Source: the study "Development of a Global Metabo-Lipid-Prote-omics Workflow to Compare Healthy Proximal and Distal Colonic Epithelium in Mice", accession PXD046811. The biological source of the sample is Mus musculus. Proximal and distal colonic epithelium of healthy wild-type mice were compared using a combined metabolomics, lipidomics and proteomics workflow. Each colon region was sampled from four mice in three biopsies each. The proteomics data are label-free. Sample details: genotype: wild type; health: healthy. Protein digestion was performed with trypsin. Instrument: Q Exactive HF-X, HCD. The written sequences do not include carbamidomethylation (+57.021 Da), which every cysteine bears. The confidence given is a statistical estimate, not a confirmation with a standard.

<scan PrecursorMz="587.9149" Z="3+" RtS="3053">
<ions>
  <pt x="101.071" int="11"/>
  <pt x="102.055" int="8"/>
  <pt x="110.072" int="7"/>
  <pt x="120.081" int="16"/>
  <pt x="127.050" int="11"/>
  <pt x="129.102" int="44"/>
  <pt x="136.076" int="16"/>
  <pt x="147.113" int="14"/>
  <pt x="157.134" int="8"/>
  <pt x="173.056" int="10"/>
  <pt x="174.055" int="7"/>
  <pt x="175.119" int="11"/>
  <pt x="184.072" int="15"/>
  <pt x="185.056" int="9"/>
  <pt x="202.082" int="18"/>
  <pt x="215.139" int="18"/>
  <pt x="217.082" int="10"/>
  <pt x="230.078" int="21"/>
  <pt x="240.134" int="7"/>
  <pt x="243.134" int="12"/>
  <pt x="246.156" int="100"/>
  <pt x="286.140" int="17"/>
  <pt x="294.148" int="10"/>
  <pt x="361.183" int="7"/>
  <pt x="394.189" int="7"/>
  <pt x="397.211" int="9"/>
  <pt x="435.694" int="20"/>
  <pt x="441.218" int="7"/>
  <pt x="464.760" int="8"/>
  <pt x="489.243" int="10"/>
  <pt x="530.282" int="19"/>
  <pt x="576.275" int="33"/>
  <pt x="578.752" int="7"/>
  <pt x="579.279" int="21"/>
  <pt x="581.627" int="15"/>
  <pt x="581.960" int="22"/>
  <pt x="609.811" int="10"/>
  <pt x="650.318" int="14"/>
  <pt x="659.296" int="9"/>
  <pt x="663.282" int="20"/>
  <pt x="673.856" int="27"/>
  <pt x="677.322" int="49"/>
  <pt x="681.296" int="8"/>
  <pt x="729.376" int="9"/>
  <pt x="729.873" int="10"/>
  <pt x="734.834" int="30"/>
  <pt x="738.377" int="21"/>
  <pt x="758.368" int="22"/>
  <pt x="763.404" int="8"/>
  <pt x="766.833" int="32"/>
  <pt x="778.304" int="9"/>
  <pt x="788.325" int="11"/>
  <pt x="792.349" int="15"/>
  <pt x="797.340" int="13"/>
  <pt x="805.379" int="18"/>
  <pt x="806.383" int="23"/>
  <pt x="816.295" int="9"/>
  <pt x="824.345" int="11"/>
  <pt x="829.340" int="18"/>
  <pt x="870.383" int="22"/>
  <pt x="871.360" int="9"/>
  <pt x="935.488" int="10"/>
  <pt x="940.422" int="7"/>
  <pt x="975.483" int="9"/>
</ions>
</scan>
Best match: NDGNYRGDPNW[Dioxidation]FM[Oxidation]K
Certainty: strong, 90%
Mods: dioxidation on W11 and oxidation on M13 | Monoisotopic mass: 1760.7213 Da | Share of listed intensity explained: 30% | Bonds covered: 7 of 13 | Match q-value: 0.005 | Protein: Transgelin (Tagln, P37804) | Residues: 141-154 | Species: Mus musculus | Stretches of unproven order: G3-N4, Y5-D8, P9-W11
Peak assignments:
| m/z | ion |
|---|---|
| 120.081 | immonium F |
| 129.102 | y1-H2O |
| 136.076 | immonium Y |
| 147.113 | y1 |
| 202.082 | a2 |
| 230.078 | b2 |
| 294.148 | y2 |
| 435.694 | y6++ |
| 441.218 | y3 |
| 681.296 | y10++ |
| 734.834 | y12-CH4SO++ |
| 766.833 | y12++ |
| 792.349 | y13-CH4SO++ |
| 806.383 | y6-CH4SO |
| 824.345 | y13++ |
| 870.383 | y6 |